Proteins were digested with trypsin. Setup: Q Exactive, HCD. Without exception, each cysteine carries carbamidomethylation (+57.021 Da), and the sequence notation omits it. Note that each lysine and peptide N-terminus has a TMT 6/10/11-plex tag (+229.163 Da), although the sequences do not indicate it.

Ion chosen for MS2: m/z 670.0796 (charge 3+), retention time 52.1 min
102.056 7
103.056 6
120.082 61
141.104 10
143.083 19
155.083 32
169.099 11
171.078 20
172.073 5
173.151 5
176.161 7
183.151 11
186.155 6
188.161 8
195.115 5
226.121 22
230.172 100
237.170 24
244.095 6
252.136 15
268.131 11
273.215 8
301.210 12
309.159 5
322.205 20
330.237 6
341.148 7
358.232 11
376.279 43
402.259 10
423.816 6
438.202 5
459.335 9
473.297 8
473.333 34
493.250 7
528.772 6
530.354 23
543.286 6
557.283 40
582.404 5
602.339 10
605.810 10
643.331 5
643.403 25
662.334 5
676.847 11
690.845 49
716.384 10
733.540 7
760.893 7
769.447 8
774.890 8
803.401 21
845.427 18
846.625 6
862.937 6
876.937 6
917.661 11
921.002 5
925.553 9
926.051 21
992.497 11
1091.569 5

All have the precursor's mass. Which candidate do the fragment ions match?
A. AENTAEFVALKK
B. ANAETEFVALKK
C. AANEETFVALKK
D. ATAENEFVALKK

D, which is ATAENEFVALKK. Tally of matched b and y ions: 12 for A, 12 for B, 11 for C and 15 for D.

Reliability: 0.95
Annotated peaks: y1 376.279 | y2 733.540 | y3 846.625 | y3^2 423.816 | y4 917.661 | y4^2 459.335 | y6^2 582.404 | b1 301.210 | b2 402.259 | b3 473.297 | b4 602.339 | b5 716.384 | b6 845.427 | b7 992.497 | b8 1091.569 | a1 273.215 | imm. E 102.056 | imm. F 120.082 | whole tag 230.172